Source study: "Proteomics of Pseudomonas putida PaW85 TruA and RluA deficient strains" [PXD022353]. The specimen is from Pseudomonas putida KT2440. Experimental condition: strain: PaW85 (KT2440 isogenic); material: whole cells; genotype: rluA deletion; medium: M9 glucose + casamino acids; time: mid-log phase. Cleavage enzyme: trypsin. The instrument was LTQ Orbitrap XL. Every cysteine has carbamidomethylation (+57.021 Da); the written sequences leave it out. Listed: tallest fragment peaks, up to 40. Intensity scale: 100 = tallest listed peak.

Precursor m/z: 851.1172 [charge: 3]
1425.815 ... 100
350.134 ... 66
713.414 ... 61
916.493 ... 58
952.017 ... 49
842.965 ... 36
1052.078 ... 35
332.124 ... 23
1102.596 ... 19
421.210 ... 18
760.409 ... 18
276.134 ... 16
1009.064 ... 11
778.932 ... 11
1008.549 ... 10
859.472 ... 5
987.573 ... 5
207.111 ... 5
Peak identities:
207.111	a2
276.134	int(AFG)
332.124	b3-H2O
350.134	b3
713.414	y12 2+
760.409	y6
778.932	y13 2+
842.965	y15 2+
859.472	y7
916.493	y16 2+
952.017	y17 2+
987.573	y8
1008.549	y18 2+
1052.078	y19 2+
1102.596	y9
1425.815	y12
Best hit: FSDVSLAFGAMPLLDKVSWQIAR
Conf.: near certain, 99%
Mods: none; Elemental formula: C118H183N29O32S; Theoretical neutral mass: 2550.3305 Da; Share of listed intensity explained: 95%; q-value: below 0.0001; Species: Pseudomonas putida; Observed mass: 2550.330 Da; Residues whose order the peaks leave open: F1-D3, G9-A10, P12-L14, S18-R23